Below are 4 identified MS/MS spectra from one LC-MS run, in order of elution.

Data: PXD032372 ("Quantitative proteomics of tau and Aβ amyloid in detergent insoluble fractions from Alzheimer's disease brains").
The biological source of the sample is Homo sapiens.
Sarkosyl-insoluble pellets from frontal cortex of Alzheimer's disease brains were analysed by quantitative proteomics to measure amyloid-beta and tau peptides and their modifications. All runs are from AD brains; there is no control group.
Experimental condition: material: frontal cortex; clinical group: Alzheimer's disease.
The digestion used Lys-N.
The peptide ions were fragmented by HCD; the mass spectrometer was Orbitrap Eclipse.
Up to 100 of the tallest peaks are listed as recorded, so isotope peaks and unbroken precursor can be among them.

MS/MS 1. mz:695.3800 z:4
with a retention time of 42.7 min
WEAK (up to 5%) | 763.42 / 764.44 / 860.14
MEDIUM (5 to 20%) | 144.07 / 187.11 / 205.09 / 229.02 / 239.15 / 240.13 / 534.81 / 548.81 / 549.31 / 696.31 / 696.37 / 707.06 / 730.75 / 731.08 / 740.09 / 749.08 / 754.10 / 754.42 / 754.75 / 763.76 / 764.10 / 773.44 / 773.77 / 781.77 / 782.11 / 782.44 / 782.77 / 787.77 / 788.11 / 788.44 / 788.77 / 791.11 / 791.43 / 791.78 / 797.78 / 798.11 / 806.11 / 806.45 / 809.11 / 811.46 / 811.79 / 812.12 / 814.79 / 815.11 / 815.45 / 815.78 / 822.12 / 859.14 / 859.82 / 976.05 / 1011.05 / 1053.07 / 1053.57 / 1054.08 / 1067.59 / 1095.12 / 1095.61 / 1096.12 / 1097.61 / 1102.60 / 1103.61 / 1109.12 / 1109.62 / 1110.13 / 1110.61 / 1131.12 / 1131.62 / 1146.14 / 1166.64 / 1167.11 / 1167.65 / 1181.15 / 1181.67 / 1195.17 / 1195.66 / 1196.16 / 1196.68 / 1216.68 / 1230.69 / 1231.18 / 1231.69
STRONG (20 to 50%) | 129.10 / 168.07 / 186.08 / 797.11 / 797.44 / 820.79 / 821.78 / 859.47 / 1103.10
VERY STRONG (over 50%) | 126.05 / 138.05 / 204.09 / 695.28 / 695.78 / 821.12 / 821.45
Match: KQVSGPERTIPITREEKPAVTAAP, carrying O-linked sugar of composition HexNAc1 (+203.079 Da) at an undetermined site
ID confidence: probable
Other possibilities: none
Peak assignments:
187.11	y2
1110.61	y21²⁺
548.81	b10²⁺
782.44	b14²⁺
1109.12	b20²⁺
773.44	b21³⁺
1195.17	b22²⁺
797.11	b22³⁺
1230.69	b23²⁺
820.79	b23³⁺
239.15	b2-H2O
240.13	b2-NH3
138.05	ox HexNAc fragment
144.07	ox HexNAc fragment
168.07	ox HexNAc-2H2O
186.08	ox HexNAc-H2O
204.09	ox HexNAc
859.14	Y0³⁺
205.09	ox HexNAc iso1
549.31	b10²⁺ iso1
773.77	b21³⁺ iso1
797.44	b22³⁺ iso1
821.12	b23³⁺ iso1
821.45	b23³⁺ iso2
1109.62	b20²⁺ iso1
1110.13	b20²⁺ iso2
1195.66	b22²⁺ iso1
1196.16	b22²⁺ iso2

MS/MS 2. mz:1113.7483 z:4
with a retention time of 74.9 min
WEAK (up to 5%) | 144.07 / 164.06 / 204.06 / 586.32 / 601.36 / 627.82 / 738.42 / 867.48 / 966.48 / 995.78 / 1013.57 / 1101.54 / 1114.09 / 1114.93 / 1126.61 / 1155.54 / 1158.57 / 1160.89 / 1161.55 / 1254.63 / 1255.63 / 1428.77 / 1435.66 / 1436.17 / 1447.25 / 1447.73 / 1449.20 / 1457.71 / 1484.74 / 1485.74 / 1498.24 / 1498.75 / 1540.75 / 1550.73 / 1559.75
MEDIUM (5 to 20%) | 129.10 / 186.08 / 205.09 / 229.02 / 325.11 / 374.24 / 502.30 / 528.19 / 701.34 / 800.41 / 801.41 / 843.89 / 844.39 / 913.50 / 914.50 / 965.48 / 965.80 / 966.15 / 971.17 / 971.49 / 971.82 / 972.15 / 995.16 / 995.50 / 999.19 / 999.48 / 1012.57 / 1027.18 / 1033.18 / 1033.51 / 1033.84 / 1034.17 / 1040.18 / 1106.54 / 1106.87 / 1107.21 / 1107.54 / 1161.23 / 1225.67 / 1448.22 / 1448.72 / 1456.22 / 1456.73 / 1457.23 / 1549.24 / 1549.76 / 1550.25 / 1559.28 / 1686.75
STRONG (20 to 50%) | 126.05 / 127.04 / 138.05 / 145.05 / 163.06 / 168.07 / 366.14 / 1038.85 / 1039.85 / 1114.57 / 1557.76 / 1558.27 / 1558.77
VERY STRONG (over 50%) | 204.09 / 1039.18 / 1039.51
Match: KTENLDVIVN(HexNAc2Hex7)VSDTESWDQHVQKLN
ID confidence: probable
Other possibilities: none
Peak assignments:
374.24	y3
502.30	y4
601.36	y5
738.42	y6
1254.63	y10
627.82	y10²⁺
1484.74	y12
1686.75	y14
843.89	y14²⁺
586.32	b5
701.34	b6
800.41	b7
913.50	b8
1012.57	b9
1126.61	b10
1225.67	b11
138.05	ox HexNAc fragment
144.07	ox HexNAc fragment
168.07	ox HexNAc-2H2O
186.08	ox HexNAc-H2O
204.09	ox HexNAc
366.14	ox HexHexNAc
528.19	ox Hex2HexNAc
971.17	Y0³⁺
1038.85	Y1³⁺
1106.54	Y2³⁺
1456.22	Y0²⁺
1557.76	Y1²⁺
205.09	ox HexNAc iso1
801.41	b7 iso1
844.39	y14²⁺ iso1
914.50	b8 iso1
1013.57	b9 iso1
1039.18	Y1³⁺ iso1
1039.51	Y1³⁺ iso2
1039.85	Y1³⁺ iso3
1106.87	Y2³⁺ iso1
1107.21	Y2³⁺ iso2
1107.54	Y2³⁺ iso3
1255.63	y10 iso1
1456.73	Y0²⁺ iso1
1457.23	Y0²⁺ iso2
1485.74	y12 iso1
1558.27	Y1²⁺ iso1
1558.77	Y1²⁺ iso2
1559.28	Y1²⁺ iso3

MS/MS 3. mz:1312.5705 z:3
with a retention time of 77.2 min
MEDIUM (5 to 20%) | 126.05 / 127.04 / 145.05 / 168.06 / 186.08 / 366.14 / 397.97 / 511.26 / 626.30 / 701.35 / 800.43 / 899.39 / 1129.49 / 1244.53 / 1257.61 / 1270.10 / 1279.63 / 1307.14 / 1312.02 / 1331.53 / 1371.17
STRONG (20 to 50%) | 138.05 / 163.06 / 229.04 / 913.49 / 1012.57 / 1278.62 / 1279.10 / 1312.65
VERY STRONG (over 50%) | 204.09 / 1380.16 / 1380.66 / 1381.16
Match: KTENLDVIVN(HexNAc2Hex6)VSDTESWDQHVQ at M+1
ID confidence: probable
Other possibilities: none
Peak assignments:
511.26	y4
626.30	y5
899.39	y7
1129.49	y9
1244.53	y10
1331.53	y11
701.35	b6
800.43	b7
913.49	b8
1012.57	b9
138.05	ox HexNAc fragment
168.06	ox HexNAc-2H2O
186.08	ox HexNAc-H2O
204.09	ox HexNAc
366.14	ox HexHexNAc
1278.62	Y0²⁺
1380.16	Y1²⁺
1380.66	Y1²⁺ iso1
1381.16	Y1²⁺ iso2

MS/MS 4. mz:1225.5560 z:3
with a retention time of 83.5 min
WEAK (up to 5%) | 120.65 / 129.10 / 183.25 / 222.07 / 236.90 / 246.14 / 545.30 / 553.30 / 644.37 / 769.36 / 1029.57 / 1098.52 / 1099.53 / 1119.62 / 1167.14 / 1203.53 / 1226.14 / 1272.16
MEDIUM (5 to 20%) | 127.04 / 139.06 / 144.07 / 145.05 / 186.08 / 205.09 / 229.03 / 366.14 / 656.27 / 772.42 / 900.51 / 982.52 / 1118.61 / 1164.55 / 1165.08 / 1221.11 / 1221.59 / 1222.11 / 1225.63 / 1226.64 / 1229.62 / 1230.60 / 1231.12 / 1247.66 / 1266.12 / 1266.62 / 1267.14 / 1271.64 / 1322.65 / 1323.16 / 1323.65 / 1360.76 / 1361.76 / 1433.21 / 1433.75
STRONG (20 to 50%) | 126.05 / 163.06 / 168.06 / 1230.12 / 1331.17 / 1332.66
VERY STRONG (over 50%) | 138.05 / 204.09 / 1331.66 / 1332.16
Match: KTLSDVQKFAEIN(HexNAc2Hex5)GSALC(cam)SYNL
ID confidence: probable
Other possibilities: none
Peak assignments:
246.14	y2
656.27	y5
769.36	y6
545.30	b5
644.37	b6
772.42	b7
900.51	b8
1118.61	b10
1247.66	b11
1360.76	b12
1029.57	b9-H2O
1098.52	b20-NH3²⁺
138.05	ox HexNAc fragment
144.07	ox HexNAc fragment
168.06	ox HexNAc-2H2O
186.08	ox HexNAc-H2O
204.09	ox HexNAc
366.14	ox HexHexNAc
1229.62	Y0²⁺
1331.17	Y1²⁺
139.06	ox HexNAc fragment iso1
205.09	ox HexNAc iso1
1119.62	b10 iso1
1230.12	Y0²⁺ iso1
1331.66	Y1²⁺ iso1
1332.16	Y1²⁺ iso2
1332.66	Y1²⁺ iso3
1361.76	b12 iso1